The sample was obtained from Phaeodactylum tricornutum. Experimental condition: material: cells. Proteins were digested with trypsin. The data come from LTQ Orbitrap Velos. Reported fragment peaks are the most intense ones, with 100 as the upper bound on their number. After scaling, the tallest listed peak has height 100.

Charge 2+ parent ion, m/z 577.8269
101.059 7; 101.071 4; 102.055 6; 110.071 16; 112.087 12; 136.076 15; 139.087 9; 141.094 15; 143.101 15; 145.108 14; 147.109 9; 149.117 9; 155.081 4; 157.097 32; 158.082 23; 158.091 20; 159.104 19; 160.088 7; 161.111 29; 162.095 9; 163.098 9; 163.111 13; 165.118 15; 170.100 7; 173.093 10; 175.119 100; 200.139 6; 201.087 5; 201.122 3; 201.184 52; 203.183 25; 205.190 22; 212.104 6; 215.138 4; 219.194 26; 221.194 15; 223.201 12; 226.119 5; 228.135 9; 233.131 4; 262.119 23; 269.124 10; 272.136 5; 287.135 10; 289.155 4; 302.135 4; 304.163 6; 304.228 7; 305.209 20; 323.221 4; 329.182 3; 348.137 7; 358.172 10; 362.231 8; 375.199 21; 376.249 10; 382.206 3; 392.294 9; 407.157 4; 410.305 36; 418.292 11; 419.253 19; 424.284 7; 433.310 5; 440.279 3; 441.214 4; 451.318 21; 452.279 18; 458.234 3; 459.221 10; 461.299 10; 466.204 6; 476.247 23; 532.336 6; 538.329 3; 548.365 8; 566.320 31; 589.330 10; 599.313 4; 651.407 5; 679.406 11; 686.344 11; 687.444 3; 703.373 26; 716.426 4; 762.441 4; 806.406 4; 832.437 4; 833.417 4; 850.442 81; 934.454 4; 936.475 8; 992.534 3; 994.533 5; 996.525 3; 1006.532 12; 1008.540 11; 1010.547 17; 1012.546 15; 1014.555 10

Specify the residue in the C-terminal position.
Arginine (R)

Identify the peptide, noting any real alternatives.
1) (itraq8)-FNITAER - very strong

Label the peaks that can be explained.
- 175.12: y1
- 566.32: b2
- 703.37: y6
- 476.25: y4
- 375.20: y3
- 158.09: y1-17
- 452.28: b1
- 112.09: imm. R-17
- 679.41: b3
- 686.34: y6-17
- 358.17: y3-17
- 459.22: y4-17
- 287.14: y2-17
- 589.33: y5
- 424.28: a1
- 304.16: y2
- 102.06: imm. E
- 651.41: a3
- 762.44: b4-18
- 302.14: int. TAE
- 458.23: y4-18
- 538.33: a2
- 329.18: int. NIT

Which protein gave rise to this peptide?
Uncharacterized protein (PTTT1_LOCUS7365, A0A8J9WZM7), residues 149 to 155.

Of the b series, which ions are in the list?
b1, b2 and b3.